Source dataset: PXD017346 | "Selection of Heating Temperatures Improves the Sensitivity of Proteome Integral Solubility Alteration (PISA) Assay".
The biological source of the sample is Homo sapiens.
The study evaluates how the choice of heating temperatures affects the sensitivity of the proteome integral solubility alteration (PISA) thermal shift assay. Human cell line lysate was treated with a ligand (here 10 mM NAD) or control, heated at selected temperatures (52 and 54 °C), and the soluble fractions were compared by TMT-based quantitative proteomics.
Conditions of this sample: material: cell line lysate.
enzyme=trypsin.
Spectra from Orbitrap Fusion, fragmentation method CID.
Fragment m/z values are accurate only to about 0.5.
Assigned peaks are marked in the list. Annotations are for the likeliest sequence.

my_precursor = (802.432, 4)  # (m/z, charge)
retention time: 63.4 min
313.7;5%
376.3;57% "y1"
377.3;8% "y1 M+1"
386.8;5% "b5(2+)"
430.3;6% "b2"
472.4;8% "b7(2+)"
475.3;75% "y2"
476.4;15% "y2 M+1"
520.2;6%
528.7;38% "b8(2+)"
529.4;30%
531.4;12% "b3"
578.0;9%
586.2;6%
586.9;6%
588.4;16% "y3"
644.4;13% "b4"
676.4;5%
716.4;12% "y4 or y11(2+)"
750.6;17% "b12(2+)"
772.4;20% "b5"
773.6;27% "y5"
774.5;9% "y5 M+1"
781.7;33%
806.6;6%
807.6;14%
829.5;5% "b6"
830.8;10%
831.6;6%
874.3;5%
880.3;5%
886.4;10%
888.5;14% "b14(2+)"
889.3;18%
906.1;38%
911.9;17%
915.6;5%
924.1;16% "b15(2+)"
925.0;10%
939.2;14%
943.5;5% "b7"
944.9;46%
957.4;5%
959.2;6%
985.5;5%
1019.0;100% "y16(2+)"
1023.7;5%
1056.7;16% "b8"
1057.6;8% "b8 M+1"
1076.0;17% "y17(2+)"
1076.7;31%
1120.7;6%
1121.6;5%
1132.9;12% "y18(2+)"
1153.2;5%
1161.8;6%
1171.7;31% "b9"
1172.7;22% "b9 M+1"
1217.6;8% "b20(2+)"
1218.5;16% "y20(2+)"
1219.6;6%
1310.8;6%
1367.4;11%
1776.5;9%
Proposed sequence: [+229.1629]-TVTLQGNLDPC[+57.0215]ALYASEEEIGQLVK[+229.1629] (secure)
PTMs: a TMT 6/10/11-plex tag on the N-terminus, carbamidomethylation on C11 and a TMT 6/10/11-plex tag on K25; Cleavages seen: 15 of 24; Source protein: Uroporphyrinogen decarboxylase (UROD, P06132); Precursor neutral mass: 3205.699 Da